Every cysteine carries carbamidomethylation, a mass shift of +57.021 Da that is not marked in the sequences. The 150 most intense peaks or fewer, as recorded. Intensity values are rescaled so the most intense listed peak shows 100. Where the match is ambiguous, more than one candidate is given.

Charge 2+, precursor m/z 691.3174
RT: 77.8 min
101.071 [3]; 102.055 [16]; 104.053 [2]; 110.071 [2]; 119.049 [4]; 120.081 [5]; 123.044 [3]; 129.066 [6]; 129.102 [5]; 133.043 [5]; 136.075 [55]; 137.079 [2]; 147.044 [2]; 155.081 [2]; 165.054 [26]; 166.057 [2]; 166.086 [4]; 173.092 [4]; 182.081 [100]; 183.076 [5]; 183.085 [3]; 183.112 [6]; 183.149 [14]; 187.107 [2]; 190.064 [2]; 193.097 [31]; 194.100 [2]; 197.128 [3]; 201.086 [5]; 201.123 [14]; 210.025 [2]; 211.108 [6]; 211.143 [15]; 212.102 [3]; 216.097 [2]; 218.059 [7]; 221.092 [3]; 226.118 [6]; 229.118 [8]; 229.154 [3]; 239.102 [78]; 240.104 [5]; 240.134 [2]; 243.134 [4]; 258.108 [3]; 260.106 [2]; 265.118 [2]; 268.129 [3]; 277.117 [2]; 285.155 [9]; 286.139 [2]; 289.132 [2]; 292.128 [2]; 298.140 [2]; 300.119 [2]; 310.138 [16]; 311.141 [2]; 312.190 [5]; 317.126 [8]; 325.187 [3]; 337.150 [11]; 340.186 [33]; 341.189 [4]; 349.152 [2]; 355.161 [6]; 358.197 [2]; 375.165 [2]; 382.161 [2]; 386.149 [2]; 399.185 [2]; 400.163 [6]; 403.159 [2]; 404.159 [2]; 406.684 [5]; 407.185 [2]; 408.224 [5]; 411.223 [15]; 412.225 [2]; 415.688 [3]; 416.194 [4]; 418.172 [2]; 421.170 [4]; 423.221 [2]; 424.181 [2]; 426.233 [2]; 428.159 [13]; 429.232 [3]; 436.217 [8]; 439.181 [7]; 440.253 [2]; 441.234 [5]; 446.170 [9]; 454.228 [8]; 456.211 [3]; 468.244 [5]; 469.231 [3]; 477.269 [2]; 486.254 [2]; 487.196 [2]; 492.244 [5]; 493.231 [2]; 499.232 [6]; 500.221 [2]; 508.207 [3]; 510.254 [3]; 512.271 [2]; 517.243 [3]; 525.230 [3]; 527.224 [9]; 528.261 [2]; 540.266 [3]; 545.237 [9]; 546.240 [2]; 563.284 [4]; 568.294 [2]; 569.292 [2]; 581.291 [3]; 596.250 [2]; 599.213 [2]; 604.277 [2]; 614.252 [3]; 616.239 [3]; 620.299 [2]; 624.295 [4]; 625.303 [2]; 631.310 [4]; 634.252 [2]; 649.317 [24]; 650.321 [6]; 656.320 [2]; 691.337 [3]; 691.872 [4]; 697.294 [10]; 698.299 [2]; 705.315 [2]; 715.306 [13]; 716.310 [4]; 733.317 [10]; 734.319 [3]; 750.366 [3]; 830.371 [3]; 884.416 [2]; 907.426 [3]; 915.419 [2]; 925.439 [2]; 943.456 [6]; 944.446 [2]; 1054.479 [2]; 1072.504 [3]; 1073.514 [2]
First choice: EVGCVSTPLEAGY
Reliability: 99%
Mods: only the fixed ones; Calculated monoisotopic mass: 1380.6231 Da; Error: -2.1 ppm; Share of listed intensity explained: 66%; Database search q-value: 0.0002; Protein match: Phosphatidylserine lipase ABHD16A (ABHD16A, O95870); Residues: 293-305; Residues whose order the peaks leave open: E1-V2
Ion assignments:
m/z 182.081: y1
m/z 239.102: y2
m/z 136.075: immonium Y
m/z 340.186: internal PLE
m/z 649.317: y6
m/z 102.055: a1
m/z 310.138: y3
m/z 411.223: internal PLEA
m/z 211.143: internal PL
m/z 183.149: internal PL-CO
m/z 201.123: a2
m/z 428.159: b4-H2O
m/z 715.306: b7-H2O
m/z 733.317: b7
m/z 527.224: b5-H2O
m/z 446.170: b4
m/z 545.237: b5
m/z 317.126: internal VGC
m/z 229.118: b2
m/z 218.059: internal GC
m/z 439.181: y4
m/z 650.321: y6 M+1
m/z 211.108: b2-H2O
m/z 129.066: internal AG
m/z 943.456: b9
m/z 240.104: y2 M+1
m/z 201.086: internal EA
m/z 133.043: immonium C(cam)
m/z 441.234: internal TPLE
m/z 468.244: internal PLEAG
m/z 312.190: internal TPL
m/z 183.076: internal EA-H2O
m/z 173.092: internal EA-CO
m/z 416.194: internal VGCV
m/z 631.310: y6-H2O
m/z 243.134: internal LE
m/z 716.310: b7-H2O M+1
m/z 421.170: y4-H2O
m/z 341.189: internal PLE M+1
m/z 750.366: y7
m/z 258.108: internal EAG
m/z 1072.504: b10
m/z 517.243: a5
m/z 183.085: y1 M+1
m/z 101.071: internal AG-CO
m/z 734.319: b7 M+1
m/z 221.092: y2-H2O
m/z 268.129: b3-H2O
m/z 830.371: b8
m/z 925.439: b9-H2O
m/z 137.079: immonium Y M+1
m/z 187.107: internal VS
m/z 418.172: a4
m/z 292.128: y3-H2O
m/z 311.141: y3 M+1
m/z 286.139: b3
m/z 412.225: internal PLEA M+1
m/z 546.240: b5 M+1
m/z 1054.479: b10-H2O
m/z 190.064: internal GC-CO
m/z 404.159: internal GCVS
m/z 260.106: internal CV
m/z 1073.514: b10 M+1

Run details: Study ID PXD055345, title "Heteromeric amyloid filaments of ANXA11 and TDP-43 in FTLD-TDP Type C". This sample is of Homo sapiens origin. The protease here was chymotrypsin. The peptide ions were fragmented by HCD; the mass spectrometer was Q Exactive Plus.